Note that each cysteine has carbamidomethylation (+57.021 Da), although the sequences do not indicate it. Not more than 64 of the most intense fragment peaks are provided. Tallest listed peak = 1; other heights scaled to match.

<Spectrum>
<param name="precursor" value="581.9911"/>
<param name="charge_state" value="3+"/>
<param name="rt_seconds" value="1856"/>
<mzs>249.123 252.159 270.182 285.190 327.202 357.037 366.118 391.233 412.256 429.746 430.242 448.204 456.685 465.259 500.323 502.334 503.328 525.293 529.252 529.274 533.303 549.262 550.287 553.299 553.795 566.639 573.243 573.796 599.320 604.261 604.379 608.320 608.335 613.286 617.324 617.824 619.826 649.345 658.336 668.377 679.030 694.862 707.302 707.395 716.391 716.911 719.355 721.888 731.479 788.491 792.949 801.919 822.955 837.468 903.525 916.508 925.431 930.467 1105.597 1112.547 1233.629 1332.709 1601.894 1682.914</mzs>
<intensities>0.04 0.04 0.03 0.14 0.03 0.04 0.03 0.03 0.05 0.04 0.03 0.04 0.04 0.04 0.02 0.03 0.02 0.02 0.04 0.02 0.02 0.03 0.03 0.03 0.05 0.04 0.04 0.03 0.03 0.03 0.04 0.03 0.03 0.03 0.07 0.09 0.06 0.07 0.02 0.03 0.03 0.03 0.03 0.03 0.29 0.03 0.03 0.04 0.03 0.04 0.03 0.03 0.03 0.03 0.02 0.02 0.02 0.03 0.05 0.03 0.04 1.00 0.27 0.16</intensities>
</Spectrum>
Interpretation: AAGLVVQSDDGKTITLR
Est. probability: 99%
Other candidates: nothing close
Modified residues: none; Elemental formula: C74H130N22O26; Share of listed intensity explained: 55%; Backbone bonds with an ion: 9 of 16; Source protein: TonB-dependent outer membrane receptor (CCNA_01034, A0A0H3C8G9); Precursor neutral mass: 1742.951 Da
What each peak is:
ion	m/z
y4	502.334
y6 +KT	731.479
y7 +G	788.491
y8 +D	903.525
y10 +SD	1105.597
y10++	553.299
y11 +Q	1233.629
y11++	617.324
y12 +V	1332.709
y13++ +V	716.391
y15 +GL	1601.894
b5	412.256
y11-H2O++	608.320
y12-NH3++	658.336
y13-H2O++	707.395
internal GLV	270.182
internal VVQ	327.202
y11++ isotope	617.824

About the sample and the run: The sample originates from Caulobacter vibrioides NA1000. Conditions of this sample: strain: NA1000; medium: PYE. The protease used was trypsin. The instrument was timsTOF Pro.